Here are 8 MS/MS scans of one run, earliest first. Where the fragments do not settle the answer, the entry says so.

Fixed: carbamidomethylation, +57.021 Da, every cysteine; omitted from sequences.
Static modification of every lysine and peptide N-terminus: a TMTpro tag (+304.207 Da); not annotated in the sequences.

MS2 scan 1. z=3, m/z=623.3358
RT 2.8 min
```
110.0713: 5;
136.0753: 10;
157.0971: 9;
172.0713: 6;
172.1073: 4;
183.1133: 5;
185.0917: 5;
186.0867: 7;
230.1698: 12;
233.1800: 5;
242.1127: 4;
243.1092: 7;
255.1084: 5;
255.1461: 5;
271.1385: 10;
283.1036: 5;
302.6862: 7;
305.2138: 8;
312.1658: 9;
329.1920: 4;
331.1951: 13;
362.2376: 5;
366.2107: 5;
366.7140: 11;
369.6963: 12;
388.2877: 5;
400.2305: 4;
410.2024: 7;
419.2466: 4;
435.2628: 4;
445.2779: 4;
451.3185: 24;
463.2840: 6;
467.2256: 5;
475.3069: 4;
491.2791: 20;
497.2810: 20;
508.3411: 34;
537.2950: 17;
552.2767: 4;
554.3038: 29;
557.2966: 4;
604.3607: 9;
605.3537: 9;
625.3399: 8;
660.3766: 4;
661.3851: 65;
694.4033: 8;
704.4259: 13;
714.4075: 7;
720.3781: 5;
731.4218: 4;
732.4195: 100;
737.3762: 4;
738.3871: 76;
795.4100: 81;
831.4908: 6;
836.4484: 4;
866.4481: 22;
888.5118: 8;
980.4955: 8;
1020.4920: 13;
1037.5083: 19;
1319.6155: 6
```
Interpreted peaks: y3 +GPR (329.1920), y4 +A (400.2305), y5 +P (497.2810), y6 +G (554.3038), y7 +A (625.3399), y8 +P(ox) (738.3871), y8++ (369.6963), y9 +G (795.4100), y10 +A (866.4481), y11 +N (980.4955), y12 +G (1037.5083), b1 +G (362.2376), b2 +E (491.2791), b3 +I (604.3607), b4 +G (661.3851), b5 +A (732.4195), b6 +V (831.4908), b7 +G (888.5118), y2-NH3 (255.1461), y3-NH3 (312.1658), y12-NH3 (1020.4920), b5-H2O (714.4075), a2 (463.2840), a5 (704.4259), int VG (157.0971), int GN (172.0713), int P(ox)A (185.0917), int NA (186.0867), int AGP(ox) (242.1127), int GNA (243.1092), int VGN (271.1385), int P(ox)AGPA (410.2024), int P(ox)AGPAG (467.2256), intact tag (305.2138)
Leading candidate: GEIGAVGNAGP(ox)AGPAGPR, probability 90%
Chemical formula: C73[13C]7H131N23[15N]2O26 | From protein: Collagen alpha-2(I) chain (COL1A2, P08123) | Location: 265-282 | Protein's organism: Homo sapiens | Precursor neutral mass: 1866.986 Da

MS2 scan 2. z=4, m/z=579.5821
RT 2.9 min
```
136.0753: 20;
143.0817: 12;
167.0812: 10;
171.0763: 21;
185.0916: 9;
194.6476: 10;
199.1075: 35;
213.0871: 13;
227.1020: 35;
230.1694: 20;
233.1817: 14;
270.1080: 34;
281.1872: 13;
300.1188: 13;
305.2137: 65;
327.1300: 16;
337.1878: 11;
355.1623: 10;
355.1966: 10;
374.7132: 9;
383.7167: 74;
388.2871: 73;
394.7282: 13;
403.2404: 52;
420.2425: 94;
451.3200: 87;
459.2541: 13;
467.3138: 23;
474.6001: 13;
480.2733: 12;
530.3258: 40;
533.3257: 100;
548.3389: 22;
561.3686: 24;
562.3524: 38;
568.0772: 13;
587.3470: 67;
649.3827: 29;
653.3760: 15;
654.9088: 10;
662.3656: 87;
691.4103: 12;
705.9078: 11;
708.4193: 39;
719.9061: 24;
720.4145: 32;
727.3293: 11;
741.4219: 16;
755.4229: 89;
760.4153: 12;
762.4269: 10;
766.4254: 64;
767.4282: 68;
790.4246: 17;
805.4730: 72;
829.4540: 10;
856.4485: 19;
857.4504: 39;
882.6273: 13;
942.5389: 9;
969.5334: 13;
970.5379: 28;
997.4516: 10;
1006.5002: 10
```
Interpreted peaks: y1 +K (451.3200), y3 +EQ (708.4193), y4 +P (805.4730), y4++ (403.2404), y6++ +KA (654.9088), b1 +D (420.2425), b2 +L (533.3257), b3 +E (662.3656), b4 +Q (790.4246), b6 +TD (1006.5002), b7++ +K (719.9061), b8++ +A (755.4229), y2-H2O (561.3686), y2-NH3 (562.3524), y4-NH3++ (394.7282), a4 (762.4269), int PEQ (355.1623), int TDK (649.3827), intact tag (305.2137), b7++ 13C (720.4145)
Leading candidate: DLEQTDKAPEQK selected as M+1, probability 99%
Chemical formula: C82[13C]21H171N19[15N]6O33 | From protein: Microtubule-associated protein 1A (MAP1A, P78559) | Location: 1522-1533 | Protein's organism: Homo sapiens | Precursor neutral mass: 2314.299 Da (M+1 peak)

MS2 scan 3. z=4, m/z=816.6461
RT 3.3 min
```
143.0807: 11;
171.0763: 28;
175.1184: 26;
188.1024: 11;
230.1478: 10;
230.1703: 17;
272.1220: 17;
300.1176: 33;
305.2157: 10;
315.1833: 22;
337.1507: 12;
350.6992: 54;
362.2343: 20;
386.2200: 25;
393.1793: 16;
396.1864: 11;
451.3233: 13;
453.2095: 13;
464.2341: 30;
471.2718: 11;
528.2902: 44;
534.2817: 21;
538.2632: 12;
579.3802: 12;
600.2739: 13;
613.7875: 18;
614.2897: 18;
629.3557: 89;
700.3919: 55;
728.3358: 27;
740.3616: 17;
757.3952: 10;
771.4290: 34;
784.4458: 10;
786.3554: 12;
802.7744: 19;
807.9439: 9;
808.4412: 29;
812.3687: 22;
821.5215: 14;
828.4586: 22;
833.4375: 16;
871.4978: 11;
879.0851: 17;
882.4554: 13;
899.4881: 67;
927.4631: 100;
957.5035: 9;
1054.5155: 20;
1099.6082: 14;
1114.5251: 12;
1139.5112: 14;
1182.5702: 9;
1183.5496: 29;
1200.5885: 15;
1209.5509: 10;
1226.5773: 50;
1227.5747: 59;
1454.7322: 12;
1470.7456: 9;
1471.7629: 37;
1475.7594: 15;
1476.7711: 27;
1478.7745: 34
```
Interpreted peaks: y1 +R (175.1184), y5 (471.2718), y6 +G (528.2902), y8 +QT (757.3952), y10 +P(ox)G (927.4631), y10++ (464.2341), y13 +P(ox)GE (1226.5773), y13++ (613.7875), b1 +G (362.2343), b4 +PP(ox)G (629.3557), b5 +A (700.3919), b6 +A (771.4290), b7 +G (828.4586), b8 +A (899.4881), y8-NH3 (740.3616), y13-NH3 (1209.5509), a8 (871.4978), int AA (143.0807), int P(ox)G (171.0763), int GEP(ox) (300.1176), int P(ox)GPQ (396.1864), int P(ox)GPQG (453.2095), int P(ox)GPQGF (600.2739), intact tag (305.2157), y13++ 13C (614.2897), y13 13C (1227.5747)
Leading candidate: GPP(ox)GAAGAP(ox)GPQGFQGPAGEP(ox)GEP(ox)GQTGPAGAR, probability 35%
Precursor neutral mass: 3262.555 Da

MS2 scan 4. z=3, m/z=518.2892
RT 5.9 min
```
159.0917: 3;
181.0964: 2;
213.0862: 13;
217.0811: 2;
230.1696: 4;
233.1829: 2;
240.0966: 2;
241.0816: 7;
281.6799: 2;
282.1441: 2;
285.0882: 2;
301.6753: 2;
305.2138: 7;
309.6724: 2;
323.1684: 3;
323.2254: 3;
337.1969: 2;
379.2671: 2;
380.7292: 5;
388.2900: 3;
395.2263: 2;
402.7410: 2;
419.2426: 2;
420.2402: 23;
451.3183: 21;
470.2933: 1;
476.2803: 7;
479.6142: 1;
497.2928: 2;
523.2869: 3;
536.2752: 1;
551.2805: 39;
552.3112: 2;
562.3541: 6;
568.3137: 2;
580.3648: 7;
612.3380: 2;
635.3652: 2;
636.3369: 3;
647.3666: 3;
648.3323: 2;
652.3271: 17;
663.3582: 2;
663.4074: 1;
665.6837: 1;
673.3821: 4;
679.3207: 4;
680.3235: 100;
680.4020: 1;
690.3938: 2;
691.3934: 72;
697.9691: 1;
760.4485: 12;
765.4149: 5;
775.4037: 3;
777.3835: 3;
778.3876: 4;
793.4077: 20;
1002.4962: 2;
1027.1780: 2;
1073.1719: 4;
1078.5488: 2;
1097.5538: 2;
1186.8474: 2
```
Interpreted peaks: y1 +K (451.3183), y2 +E (580.3648), y4 +PT(-h2o) (760.4485), y4++ (380.7292), b1 +D (420.2402), b2 +M (551.2805), b3 +E (680.3235), b4 +L (793.4077), y2-H2O (562.3541), y2-H2O++ (281.6799), b4-H2O (775.4037), a2 (523.2869), a3 (652.3271), a4 (765.4149), int PT(-h2o) (181.0964), int T(-h2o)E (213.0862), intact tag (305.2138)
Leading candidate: DMELPT(-h2o)EK, probability 85%; alternatively DMELPTE(-h2o)K, probability 5%
Same sequence; the site is what is uncertain.
Chemical formula: C56[13C]14H115N11[15N]4O21S | From protein: Microtubule-associated protein 4 (MAP4, P27816) | Location: 305-312 | Protein's organism: Homo sapiens | Precursor neutral mass: 1551.846 Da

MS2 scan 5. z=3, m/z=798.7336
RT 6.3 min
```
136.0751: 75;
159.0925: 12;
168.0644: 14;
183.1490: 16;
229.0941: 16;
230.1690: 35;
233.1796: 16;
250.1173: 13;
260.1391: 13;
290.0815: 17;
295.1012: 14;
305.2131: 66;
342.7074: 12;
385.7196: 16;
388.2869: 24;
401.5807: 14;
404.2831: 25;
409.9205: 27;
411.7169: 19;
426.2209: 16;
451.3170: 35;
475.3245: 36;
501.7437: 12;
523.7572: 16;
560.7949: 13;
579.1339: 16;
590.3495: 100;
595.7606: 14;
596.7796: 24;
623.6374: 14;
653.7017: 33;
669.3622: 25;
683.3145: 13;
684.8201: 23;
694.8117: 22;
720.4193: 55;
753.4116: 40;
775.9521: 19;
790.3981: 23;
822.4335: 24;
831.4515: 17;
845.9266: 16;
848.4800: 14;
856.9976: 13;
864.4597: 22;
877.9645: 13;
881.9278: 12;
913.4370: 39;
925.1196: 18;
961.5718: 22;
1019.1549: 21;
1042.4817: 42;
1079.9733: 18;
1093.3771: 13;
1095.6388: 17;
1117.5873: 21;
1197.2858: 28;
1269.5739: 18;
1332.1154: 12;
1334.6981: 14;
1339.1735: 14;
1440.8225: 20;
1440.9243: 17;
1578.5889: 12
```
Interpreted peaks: y1 +K (451.3170), y4 +AT(-h2o)D (720.4193), y5 +Q (848.4800), y6 +I (961.5718), b1 +V (404.2831), b2 +A (475.3245), b3 +D (590.3495), b4 +Y (753.4116), b5 +C (913.4370), b6 +E (1042.4817), y5-NH3 (831.4515), y9-H2O (1334.6981), Y immonium (136.0751), intact tag (305.2131)
Leading candidate: VADYCENNYIQAT(-h2o)DK, probability 60%; alternatively VADYCENNYIQATD(-h2o)K, probability 30%
Same sequence; the site is what is uncertain.
From protein: Abl interactor 1 (ABI1, Q8IZP0) | Location: 29-43 | Protein's organism: Homo sapiens | Precursor neutral mass: 2393.179 Da

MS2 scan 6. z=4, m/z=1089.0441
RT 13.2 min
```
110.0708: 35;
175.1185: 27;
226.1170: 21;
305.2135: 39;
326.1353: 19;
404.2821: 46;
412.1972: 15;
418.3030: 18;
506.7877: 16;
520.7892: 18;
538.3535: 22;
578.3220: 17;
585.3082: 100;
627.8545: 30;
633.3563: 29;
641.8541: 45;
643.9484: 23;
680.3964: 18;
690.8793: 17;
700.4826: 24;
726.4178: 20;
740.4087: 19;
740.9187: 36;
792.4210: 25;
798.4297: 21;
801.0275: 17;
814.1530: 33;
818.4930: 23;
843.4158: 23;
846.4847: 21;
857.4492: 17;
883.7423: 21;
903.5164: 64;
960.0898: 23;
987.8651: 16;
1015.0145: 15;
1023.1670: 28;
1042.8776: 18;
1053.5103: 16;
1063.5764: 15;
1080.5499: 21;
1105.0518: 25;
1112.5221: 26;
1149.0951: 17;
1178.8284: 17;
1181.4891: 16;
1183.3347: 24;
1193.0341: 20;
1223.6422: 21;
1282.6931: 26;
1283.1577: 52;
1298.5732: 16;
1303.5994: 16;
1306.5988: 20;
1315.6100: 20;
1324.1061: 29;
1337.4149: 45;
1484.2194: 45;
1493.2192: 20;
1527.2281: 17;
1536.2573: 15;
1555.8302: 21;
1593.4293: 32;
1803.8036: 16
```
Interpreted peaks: y1 +R (175.1185), b5 (846.4847), b6 +G (903.5164), b7++ +H (520.7892), b8++ +E (585.3082), b9 +L (1282.6931), b9++ (641.8541), a5 (818.4930), int PQW (412.1972), H immonium (110.0708), intact tag (305.2135)
Leading candidate: ELDALGHELPVLAPQWEGYDELQTDGN(deam)RSSHSRLGR selected as M+2, probability 55%
Precursor neutral mass: 4352.147 Da (M+2 peak)

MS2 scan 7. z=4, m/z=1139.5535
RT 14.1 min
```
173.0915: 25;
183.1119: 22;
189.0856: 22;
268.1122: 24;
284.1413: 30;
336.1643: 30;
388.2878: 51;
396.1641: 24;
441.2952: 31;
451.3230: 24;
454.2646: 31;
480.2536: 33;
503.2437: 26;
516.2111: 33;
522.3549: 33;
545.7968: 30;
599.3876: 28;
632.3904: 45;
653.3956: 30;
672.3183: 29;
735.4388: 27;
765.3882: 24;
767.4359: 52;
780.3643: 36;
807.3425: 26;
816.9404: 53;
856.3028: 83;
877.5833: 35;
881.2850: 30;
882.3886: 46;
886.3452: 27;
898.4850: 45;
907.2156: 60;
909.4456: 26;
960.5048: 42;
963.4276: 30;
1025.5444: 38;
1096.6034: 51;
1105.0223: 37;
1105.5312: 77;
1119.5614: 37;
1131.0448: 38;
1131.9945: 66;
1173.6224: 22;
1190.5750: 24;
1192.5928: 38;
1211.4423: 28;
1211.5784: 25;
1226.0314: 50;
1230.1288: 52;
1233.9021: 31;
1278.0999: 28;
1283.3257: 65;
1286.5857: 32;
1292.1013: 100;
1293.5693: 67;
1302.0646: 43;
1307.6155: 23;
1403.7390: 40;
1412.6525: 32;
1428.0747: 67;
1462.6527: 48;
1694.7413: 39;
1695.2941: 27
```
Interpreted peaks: y1 +K (451.3230), y2 +A (522.3549), y3 +M (653.3956), y4 +N (767.4359), y5 +M (898.4850), y20+++ (909.4456), b10 (1403.7390), b17++ (1105.0223), b20++ +PNY (1292.1013), y19-NH3++ (1286.5857), b8-H2O (1173.6224), b17++ 13C (1105.5312)
Leading candidate: ELDDISLTPDPEPTHEDPNYLMANERMNLMNMAK selected as M+2, probability 65%; alternatively ELDDISLTPDPEPTHEDPNYLMAN(deam)ERMNLMNMAK selected as M+1, probability 10%; alternatively ELDDISLTPDPEPTHEDPNYLMANERMN(deam)LMNMAK selected as M+1, probability 10%
Deamidation and a 13C precursor both add about 1 Da.
From protein: Protein RUFY3 (RUFY3, Q7L099) | Location: 44-77 | Protein's organism: Homo sapiens | Precursor neutral mass: 4554.185 Da (M+2 peak)

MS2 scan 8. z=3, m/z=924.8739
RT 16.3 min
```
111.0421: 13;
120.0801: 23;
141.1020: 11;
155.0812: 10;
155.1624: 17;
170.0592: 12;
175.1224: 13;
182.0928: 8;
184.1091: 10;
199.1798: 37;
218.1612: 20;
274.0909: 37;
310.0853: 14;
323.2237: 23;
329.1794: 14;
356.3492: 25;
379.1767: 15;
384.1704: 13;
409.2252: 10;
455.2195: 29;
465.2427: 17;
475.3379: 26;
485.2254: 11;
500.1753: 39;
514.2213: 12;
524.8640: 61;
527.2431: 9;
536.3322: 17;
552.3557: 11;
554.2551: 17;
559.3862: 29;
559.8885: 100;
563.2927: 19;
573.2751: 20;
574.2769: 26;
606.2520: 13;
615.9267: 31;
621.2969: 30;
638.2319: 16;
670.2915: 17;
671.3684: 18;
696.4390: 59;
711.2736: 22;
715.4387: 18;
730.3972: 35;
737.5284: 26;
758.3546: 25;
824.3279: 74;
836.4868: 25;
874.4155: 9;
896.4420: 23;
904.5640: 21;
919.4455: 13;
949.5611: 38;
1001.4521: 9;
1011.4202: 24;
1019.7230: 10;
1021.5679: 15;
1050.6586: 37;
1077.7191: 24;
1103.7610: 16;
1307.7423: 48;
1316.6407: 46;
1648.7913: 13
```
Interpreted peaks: y1 +R (175.1224), y4 +PWD (573.2751), y6 +AN (758.3546), y8 +EN (1001.4521), b1 +K (737.5284), b5++ (559.3862), b6++ +L (615.9267), y5-NH3 (670.2915), b5++ 13C (559.8885), y4 13C (574.2769)
Leading candidate: KPLVALVQTVIENANPWDR selected as M+1, probability 60%
Precursor neutral mass: 2771.600 Da (M+1 peak)

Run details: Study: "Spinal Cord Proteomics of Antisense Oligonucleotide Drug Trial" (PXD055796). The biological material was derived from Homo sapiens. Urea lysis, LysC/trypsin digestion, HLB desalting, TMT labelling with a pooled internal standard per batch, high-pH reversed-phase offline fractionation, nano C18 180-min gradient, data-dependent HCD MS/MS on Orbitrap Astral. Sample details: run type: fraction series; material: spinal cord tissue; extract: high-pH reversed-phase peptide fraction; fraction: 62. The protein sample was treated with trypsin for digestion. Instrument = Orbitrap Astral; fragmentation = HCD.